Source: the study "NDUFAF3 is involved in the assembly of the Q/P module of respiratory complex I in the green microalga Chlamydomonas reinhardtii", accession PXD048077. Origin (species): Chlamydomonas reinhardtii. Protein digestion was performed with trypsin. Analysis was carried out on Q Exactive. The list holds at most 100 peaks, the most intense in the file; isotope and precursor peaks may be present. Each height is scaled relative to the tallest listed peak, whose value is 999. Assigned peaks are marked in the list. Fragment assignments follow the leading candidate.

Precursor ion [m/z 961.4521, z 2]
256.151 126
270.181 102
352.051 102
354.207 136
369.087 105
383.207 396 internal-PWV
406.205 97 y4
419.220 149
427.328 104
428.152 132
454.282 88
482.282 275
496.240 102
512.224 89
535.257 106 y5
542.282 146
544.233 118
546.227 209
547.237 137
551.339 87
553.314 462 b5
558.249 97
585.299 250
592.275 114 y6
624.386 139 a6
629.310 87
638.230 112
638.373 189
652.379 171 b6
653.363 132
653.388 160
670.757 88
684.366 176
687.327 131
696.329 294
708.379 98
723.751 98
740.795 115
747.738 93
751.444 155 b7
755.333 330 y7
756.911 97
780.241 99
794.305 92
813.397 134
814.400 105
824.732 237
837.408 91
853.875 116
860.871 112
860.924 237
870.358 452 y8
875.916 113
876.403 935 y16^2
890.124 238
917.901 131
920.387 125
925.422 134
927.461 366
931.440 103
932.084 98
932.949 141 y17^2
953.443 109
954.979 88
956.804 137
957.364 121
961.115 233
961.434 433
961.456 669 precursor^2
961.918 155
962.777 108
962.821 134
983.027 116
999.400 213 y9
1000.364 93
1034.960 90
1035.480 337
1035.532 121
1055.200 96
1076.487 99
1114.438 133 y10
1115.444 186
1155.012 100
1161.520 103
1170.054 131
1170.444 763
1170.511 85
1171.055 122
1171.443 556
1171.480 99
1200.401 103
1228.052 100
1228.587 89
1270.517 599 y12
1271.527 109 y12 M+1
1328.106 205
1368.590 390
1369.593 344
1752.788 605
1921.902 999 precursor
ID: GLPWVVVGDEN[+0.9840]YGEGSSR
Confidence: 99%
Other possibilities: n/a
Error: +2.2 ppm
Bond coverage: 12 of 17
Organism: Chlamydomonas reinhardtii